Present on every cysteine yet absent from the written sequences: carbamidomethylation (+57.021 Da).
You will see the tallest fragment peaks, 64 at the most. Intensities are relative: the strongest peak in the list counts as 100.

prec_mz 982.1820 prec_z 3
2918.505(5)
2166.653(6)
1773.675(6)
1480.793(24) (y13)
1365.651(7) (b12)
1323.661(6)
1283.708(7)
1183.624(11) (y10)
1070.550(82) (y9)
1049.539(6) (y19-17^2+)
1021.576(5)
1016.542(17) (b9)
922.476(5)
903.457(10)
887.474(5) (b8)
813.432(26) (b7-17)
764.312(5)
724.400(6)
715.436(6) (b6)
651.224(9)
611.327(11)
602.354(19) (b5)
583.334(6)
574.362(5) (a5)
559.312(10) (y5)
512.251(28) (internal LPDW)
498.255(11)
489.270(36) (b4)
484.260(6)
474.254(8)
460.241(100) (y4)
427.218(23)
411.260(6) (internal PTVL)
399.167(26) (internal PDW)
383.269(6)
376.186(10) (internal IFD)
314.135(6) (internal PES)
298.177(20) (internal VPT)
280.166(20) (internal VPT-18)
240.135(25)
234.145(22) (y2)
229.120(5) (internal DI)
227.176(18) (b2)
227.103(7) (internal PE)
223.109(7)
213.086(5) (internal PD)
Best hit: IIFDILN(deam)GEYADVPTVLPDWLVPESK [0.95]
Molecular formula: C139H210N28O42 | Calculated monoisotopic mass: 2943.5157 Da | Explained intensity: 75% | Backbone bonds with an ion: 13 of 25 | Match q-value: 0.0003 | Organism: Verticillium dahliae

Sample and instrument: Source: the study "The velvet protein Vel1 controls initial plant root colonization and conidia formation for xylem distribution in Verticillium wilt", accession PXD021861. Source organism: Verticillium dahliae JR2. Proteins were digested with trypsin. The data come from Q Exactive HF. Peaks come from MaxQuant's processed lists, in which most multiply charged fragments are given as 1+.